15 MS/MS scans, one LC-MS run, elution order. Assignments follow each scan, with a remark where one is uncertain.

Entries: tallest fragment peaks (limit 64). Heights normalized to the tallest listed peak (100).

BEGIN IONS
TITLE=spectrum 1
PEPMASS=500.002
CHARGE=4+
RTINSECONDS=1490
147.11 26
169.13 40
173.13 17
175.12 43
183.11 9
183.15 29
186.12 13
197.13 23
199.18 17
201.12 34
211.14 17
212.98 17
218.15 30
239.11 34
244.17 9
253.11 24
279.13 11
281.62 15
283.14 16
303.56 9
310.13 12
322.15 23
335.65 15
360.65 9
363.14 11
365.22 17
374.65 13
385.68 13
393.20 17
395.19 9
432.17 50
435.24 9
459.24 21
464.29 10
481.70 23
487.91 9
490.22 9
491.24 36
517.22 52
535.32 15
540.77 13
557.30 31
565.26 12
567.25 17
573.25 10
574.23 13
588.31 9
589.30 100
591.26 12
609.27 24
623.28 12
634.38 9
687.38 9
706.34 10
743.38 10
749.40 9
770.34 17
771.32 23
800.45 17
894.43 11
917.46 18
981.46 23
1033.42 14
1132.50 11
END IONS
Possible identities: {"QHNAGTPLPVSSEKDM(+15.99)IR isolated at M+1": 0.90}
Chemical formula: C83H138N26O29S | Bonds covered: 7 of 17 | Protein match: Exocyst complex component 1 (EXOC1, F1MC63)
What each peak is:
175.12: y1
363.14: b3-NH3
393.20: y10^3+
395.19: y6-H2O^2+
435.24: y3
459.24: y8-CH4SO^2+
490.22: b5-H2O
491.24: y8^2+
540.77: y9^2+
557.30: y10-CH4SO^2+
589.30: y10^2+
591.26: b6-H2O
609.27: b6
894.43: y7
917.46: y8-CH4SO
981.46: y8

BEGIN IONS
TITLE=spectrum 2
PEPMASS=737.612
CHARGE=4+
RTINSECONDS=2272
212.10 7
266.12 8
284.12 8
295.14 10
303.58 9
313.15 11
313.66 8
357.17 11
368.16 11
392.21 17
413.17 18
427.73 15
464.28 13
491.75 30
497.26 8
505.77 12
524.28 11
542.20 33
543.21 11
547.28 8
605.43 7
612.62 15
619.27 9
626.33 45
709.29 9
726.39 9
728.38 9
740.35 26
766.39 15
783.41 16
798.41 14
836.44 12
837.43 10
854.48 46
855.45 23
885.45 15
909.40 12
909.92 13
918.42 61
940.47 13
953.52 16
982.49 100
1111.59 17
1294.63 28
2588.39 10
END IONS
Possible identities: {"QHYLLAGAVGTPGEEEPSQPSATPHSGTK isolated at M+1": 0.90}
Chemical formula: C127H196N36O45 | Bonds covered: 13 of 28 | Protein match: Huntingtin-interacting protein 1-related protein (HIP1R, A0AAA9TRR7)
What each peak is:
266.12: b2
284.12: int. PGE
313.15: int. PSQ
313.66: y6^2+
357.17: int. PSAT
392.21: y4
413.17: int. PGEE
427.73: b8^2+
491.75: y10^2+
497.26: b10-NH3^2+
505.77: b10^2+
612.62: y18^3+
626.33: y6
726.39: b6
766.39: b7-NH3
783.41: b7
798.41: y8
836.44: b8-H2O
885.45: y9
909.92: y18-NH3^2+
918.42: y18^2+
953.52: b9
982.49: y10
1111.59: b11
1294.63: y13

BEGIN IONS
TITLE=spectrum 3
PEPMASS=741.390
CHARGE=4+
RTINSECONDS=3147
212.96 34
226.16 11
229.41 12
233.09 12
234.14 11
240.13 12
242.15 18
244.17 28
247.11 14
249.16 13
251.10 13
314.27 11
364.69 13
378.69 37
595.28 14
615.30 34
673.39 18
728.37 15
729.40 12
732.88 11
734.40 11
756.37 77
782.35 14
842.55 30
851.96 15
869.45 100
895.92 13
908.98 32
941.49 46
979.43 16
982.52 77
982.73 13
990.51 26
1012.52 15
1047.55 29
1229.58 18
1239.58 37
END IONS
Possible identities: {"TSRPENAIIYNNNEDFQIGQAKVVLK isolated at M+1": 0.90}
Chemical formula: C130H209N37O42 | Bonds covered: 7 of 25 | Protein match: Transketolase (TKT, A7Z014)
What each peak is:
242.15: int. QI
378.69: b7^2+
673.39: y12^2+
729.40: y13-NH3^2+
756.37: b7
842.55: y8
851.96: y15^2+
869.45: b8
908.98: y16^2+
982.52: b9
990.51: y17^2+

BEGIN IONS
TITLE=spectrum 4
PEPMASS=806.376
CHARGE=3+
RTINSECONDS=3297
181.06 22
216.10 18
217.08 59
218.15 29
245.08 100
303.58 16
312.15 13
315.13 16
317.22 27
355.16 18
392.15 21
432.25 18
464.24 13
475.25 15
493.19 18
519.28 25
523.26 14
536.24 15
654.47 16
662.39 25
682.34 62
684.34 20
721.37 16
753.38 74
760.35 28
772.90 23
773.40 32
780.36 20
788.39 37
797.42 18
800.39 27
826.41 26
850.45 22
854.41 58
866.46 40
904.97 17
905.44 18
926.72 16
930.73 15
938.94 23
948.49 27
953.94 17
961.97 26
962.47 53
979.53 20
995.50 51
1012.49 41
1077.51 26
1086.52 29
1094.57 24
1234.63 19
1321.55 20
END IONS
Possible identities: {"EFTNTC(+71.04)PSDKEVEIAYSDVAK": 0.90}
Chemical formula: C104H161N25O39S | Bonds covered: 9 of 20 | Protein match: Chloride intracellular channel protein 4 (CLIC4, Q9XSA7) | Termini: one end was not made by the enzyme
What each peak is:
218.15: y2
317.22: y3
432.25: y4
519.28: y5
682.34: y6
753.38: y7
866.46: y8
995.50: y9
1094.57: y10

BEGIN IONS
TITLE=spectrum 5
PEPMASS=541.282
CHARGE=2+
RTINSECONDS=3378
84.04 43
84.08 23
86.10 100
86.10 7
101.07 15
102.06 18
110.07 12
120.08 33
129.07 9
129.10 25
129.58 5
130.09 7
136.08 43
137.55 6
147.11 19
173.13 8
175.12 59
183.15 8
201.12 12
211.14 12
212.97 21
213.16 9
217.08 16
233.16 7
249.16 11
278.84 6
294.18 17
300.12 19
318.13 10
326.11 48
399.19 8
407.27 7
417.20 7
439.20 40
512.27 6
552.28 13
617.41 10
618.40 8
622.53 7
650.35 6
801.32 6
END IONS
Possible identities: {"TDTVLILC(+47.98)R": 0.90}
Chemical formula: C44H80N12O17S | Bonds covered: 7 of 8 | Protein match: Calcyclin-binding protein (CACYBP, Q3T168)
What each peak is:
86.10: imm(L/I)
173.13: int. TV-CO
175.12: y1
201.12: int. TV
213.16: int. VL
217.08: b2
300.12: b3-H2O
318.13: b3
326.11: y2
399.19: b4-H2O
417.20: b4
439.20: y3
512.27: b5-H2O
552.28: y4

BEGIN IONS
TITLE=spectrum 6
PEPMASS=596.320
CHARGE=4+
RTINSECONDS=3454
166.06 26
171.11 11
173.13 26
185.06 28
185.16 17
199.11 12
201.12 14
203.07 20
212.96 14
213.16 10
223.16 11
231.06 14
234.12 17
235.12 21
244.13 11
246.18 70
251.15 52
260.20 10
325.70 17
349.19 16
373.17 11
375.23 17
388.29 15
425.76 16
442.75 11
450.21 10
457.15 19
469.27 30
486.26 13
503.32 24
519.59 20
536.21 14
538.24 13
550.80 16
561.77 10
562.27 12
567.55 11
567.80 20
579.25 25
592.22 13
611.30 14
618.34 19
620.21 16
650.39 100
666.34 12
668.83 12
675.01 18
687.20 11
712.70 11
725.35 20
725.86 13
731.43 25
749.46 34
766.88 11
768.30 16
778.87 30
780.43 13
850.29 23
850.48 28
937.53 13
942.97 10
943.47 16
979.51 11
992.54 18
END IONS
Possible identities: {"IHNSELQHYVLDTVLKEDVK isolated at M+2": 0.90}
Chemical formula: C106H170N28O34 | Bonds covered: 8 of 19 | Protein match: Aspartate--tRNA ligase, mitochondrial (DARS2, F1MEQ5)
What each peak is:
223.16: a2
246.18: y2
251.15: b2
561.77: b9^2+
562.27: b9^2+ isotope
567.55: y19^4+
567.80: y19^4+ isotope
611.30: b10^2+
618.34: y5
725.35: b12^2+
731.43: y6
766.88: b13-H2O^2+

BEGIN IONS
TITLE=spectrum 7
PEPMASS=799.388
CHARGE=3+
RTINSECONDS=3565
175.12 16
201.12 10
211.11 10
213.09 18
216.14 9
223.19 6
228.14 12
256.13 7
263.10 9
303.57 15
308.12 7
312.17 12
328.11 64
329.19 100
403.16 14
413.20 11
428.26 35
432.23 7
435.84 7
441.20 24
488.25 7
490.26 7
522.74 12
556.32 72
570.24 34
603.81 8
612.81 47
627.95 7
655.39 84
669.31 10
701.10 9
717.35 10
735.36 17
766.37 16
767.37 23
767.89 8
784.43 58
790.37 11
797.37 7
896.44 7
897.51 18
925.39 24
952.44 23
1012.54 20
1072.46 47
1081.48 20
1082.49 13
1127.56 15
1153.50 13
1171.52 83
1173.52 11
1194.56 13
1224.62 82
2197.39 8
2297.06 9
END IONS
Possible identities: {"SGYESASKDFVPDDLEVQVPGR isolated at M+1": 0.99}
Chemical formula: C104H159N27O38 | Bonds covered: 14 of 21 | Protein match: Dehydrogenase/reductase SDR family member 12 (DHRS12, A6QP05)
What each peak is:
175.12: y1
213.09: int. PD
216.14: int. SK
228.14: int. VQ
263.10: int. DF
308.12: b3
312.17: y3-NH3
328.11: int. PDD
329.19: y3
428.26: y4
441.20: int. PDDL
556.32: y5
570.24: int. PDDLE
603.81: y11-H2O^2+
612.81: y11^2+
655.39: y6
669.31: int. PDDLEV
784.43: y7
897.51: y8
925.39: b9
1012.54: y9
1072.46: b10
1082.49: b20^2+
1127.56: y10
1153.50: b11-H2O
1171.52: b11
1224.62: y11

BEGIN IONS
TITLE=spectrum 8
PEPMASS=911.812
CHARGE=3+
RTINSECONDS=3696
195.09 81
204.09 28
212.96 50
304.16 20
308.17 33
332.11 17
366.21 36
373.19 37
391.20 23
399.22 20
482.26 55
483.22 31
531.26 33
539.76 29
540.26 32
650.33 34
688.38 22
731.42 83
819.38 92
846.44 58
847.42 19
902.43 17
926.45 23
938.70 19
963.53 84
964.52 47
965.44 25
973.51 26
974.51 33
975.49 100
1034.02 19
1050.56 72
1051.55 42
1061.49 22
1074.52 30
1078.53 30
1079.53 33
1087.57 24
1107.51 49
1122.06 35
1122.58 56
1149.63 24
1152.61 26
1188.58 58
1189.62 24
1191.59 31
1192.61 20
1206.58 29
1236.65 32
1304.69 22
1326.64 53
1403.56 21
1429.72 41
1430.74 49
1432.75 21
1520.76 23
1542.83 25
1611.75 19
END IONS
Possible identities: {"GHLDNISNNLLIGAINVEN(+0.98)GKANSVR": 0.90}
Chemical formula: C115H193N37O40 | Bonds covered: 12 of 25 | Protein match: Aconitate hydratase, mitochondrial (ACO2, P20004)
What each peak is:
195.09: b2
308.17: b3
366.21: y7^2+
483.22: b9^2+
531.26: b10-NH3^2+
539.76: b10^2+
650.33: b6
731.42: y7
846.44: y8
965.44: b9
975.49: y9
1061.49: b10-NH3
1078.53: b10
1079.53: b10 isotope
1188.58: y11
1191.59: b11
1304.69: b12
1429.72: y14
1432.75: b14
1542.83: y15

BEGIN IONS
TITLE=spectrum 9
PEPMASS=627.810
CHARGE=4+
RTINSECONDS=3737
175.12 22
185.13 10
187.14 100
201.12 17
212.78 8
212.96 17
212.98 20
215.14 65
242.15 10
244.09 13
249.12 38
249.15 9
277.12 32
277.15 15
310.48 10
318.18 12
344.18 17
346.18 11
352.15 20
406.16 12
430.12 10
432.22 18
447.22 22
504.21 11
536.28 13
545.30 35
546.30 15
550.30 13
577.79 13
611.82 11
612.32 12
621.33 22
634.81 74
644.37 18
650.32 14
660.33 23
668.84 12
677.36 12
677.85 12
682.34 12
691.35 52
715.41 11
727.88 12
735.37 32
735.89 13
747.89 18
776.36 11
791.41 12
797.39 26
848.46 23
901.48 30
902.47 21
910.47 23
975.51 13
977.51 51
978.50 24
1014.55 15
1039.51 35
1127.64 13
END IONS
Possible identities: {"NELM(+15.99)YQLEQDRDLQAVLQER isolated at M+1": 0.90}
Chemical formula: C105H171N31O38S | Bonds covered: 8 of 19 | Protein match: ATP-dependent RNA helicase A (DHX9, Q28141)
What each peak is:
175.12: y1
244.09: b2
432.22: y3
504.21: b4
545.30: y4
644.37: y5
715.41: y6
735.89: y12^2+
791.41: y13-H2O^2+

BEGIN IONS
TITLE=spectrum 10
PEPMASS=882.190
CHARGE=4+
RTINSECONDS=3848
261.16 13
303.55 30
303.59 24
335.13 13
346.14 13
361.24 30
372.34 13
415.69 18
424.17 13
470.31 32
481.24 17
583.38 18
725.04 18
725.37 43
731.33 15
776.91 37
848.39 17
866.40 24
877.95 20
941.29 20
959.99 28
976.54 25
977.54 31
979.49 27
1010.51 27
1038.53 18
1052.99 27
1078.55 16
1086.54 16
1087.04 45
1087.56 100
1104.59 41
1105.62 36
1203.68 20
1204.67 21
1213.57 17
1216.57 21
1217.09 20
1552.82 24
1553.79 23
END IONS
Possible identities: {"IHENPSTSLLGDSPGTYTTPEEDELKELPVVR isolated at M+2": 0.90}
Chemical formula: C153H243N39O56 | Bonds covered: 9 of 31
What each peak is:
470.31: y4
481.24: b9-H2O^2+
583.38: y5
725.04: y19^3+
725.37: y19^3+ isotope
776.91: y13^2+
848.39: b8-H2O
866.40: b8
877.95: y15^2+
979.49: b9
1038.53: y18^2+
1078.55: y19-NH3^2+
1087.04: y19^2+
1216.57: y22^2+
1552.82: y13

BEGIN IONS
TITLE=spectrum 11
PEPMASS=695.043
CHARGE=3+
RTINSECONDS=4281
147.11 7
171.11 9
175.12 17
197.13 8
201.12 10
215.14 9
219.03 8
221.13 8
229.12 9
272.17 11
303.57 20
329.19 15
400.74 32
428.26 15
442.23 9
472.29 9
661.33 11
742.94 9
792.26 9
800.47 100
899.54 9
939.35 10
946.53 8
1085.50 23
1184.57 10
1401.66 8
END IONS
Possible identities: {"(+27.99)-KAQDEGLLSDVVPFKVPGR": 0.30}
What each peak is:
171.11: int. GL
175.12: y1
197.13: int. VP
201.12: int. LS
329.19: y3
400.74: y7^2+
428.26: y4
442.23: b8^2+
472.29: int. VPFK
800.47: y7
899.54: y8
1085.50: b10
1184.57: b11

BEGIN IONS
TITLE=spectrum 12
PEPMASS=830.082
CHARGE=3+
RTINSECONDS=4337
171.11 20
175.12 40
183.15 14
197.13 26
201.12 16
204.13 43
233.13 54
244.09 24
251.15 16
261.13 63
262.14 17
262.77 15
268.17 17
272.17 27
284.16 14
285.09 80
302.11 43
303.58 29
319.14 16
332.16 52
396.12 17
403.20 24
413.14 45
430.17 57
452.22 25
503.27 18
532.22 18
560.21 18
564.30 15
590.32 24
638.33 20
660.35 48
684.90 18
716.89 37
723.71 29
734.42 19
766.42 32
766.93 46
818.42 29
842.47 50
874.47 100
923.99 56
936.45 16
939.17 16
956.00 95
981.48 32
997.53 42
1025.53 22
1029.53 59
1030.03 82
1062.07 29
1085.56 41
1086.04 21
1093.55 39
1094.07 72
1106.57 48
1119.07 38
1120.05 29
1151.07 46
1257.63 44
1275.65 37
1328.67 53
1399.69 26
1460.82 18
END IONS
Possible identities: {"WDQFYSEVLGRPTTLLETM(+15.99)GK isolated at M+1": 0.99}
Chemical formula: C112H171N27O35S | Bonds covered: 11 of 20 | Protein match: UDP-glucuronosyltransferase (LOC100138004, E1BBB3)
What each peak is:
204.13: y2
302.11: b2
413.14: b3-NH3
430.17: b3
452.22: y4
560.21: b4-NH3
660.35: y12^2+
684.90: y13-CH4SO^2+
716.89: y13^2+
766.42: y14^2+
766.93: y14^2+ isotope
842.47: y16-CH4SO^2+
874.47: y16^2+
923.99: y17-CH4SO^2+
956.00: y17^2+
997.53: y18-CH4SO^2+
1029.53: y18^2+
1030.03: y18^2+ isotope
1093.55: y19^2+
1106.57: y10
1119.07: y20-CH4SO^2+
1151.07: y20^2+

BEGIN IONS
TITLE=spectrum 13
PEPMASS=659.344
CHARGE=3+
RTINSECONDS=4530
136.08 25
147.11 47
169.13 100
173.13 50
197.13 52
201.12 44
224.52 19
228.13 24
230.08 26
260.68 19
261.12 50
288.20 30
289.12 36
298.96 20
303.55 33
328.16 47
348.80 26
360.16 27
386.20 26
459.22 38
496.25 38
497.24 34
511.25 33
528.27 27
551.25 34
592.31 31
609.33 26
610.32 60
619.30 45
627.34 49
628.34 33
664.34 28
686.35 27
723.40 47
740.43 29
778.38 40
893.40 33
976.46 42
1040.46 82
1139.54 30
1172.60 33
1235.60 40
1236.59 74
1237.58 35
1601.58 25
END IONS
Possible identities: {"ISVNNVLPVFDNLM(+15.99)QQ(+0.98)K": 0.55, "ISVNNVLPVFDNLM(+15.99)Q(+0.98)QK": 0.40}
The doubt is over which residue is modified.
What each peak is (top candidate):
147.11: y1
169.13: int. PV-CO
173.13: a2
197.13: int. PV
201.12: b2
228.13: int. NL
230.08: int. DN
261.12: int. LM(+15.99)
328.16: int. VNN
386.20: y3-H2O
459.22: int. PVFD
511.25: b5-NH3
528.27: b5
551.25: y4
609.33: b6-H2O
610.32: b6-NH3
627.34: b6
664.34: y5
686.35: int. PVFDNL
723.40: b7-NH3
740.43: b7
778.38: y6
893.40: y7
1040.46: y8
1139.54: y9
1172.60: y10-CH4SO
1236.59: y10

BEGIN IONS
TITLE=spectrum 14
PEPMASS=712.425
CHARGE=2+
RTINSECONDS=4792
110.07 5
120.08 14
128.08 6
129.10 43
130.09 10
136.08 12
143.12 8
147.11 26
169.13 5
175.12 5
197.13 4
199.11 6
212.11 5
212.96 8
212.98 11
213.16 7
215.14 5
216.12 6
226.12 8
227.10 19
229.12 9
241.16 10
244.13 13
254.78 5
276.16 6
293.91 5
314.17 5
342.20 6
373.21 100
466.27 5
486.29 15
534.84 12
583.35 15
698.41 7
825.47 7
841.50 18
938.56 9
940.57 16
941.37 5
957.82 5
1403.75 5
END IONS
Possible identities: {"(+27.99)-VLDKVELLLPEK": 0.85}
Chemical formula: C66H114N14O20 | Bonds covered: 9 of 11 | Protein match: Mitochondrial pyruvate carrier (MPC2, E1BD64)
What each peak is:
129.10: y1-H2O
130.09: y1-NH3
147.11: y1
199.11: int. PE-CO
213.16: a2
227.10: int. PE
229.12: int. LD
241.16: b2
244.13: int. DK
276.16: y2
342.20: int. VEL
373.21: y3
466.27: b4-H2O
486.29: y4
534.84: y9^2+
583.35: b5
825.47: b7
841.50: y7
938.56: b8
940.57: y8

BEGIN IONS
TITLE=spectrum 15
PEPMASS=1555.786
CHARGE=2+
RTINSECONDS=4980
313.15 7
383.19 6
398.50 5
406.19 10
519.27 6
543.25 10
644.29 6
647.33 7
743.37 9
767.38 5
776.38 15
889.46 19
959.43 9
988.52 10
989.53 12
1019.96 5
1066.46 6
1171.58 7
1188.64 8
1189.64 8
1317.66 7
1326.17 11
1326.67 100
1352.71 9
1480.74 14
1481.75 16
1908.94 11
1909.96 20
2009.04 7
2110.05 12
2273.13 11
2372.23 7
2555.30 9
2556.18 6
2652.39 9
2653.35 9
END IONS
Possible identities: {"VGETAPPNAYTVTDLVEYSIVIEQLSDGK isolated at M+2": 0.80, "VGETAPPN(+0.98)AYTVTDLVEYSIVIEQLSDGK isolated at M+1": 0.05}
A deamidated peptide is hard to tell from a heavier isotope of the unmodified one.
Protein match: Dolichyl-diphosphooligosaccharide--protein glycosyltransferase 48 kDa subunit (DDOST, A6QPY0)
What each peak is (top candidate):
406.19: y4
519.27: y5
543.25: int. PPNAY
647.33: y6
776.38: y7
889.46: y8
988.52: y9
989.53: y9 isotope
1188.64: y11
1189.64: y11 isotope
1317.66: y24-NH3^2+
1326.17: y24^2+
1326.67: y24^2+ isotope
1480.74: y13
1481.75: y13 isotope
1908.94: y17
1909.96: y17 isotope

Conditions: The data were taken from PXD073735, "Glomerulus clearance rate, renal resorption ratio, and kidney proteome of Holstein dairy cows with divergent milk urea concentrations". In terms of species, the sample is from Bos taurus. The sample: strain: German Holstein; material: kidney cortex and medulla; medium: total mixed ration, 15% crude protein. The digest was prepared with trypsin. Mass spectrometer: Q Exactive HF.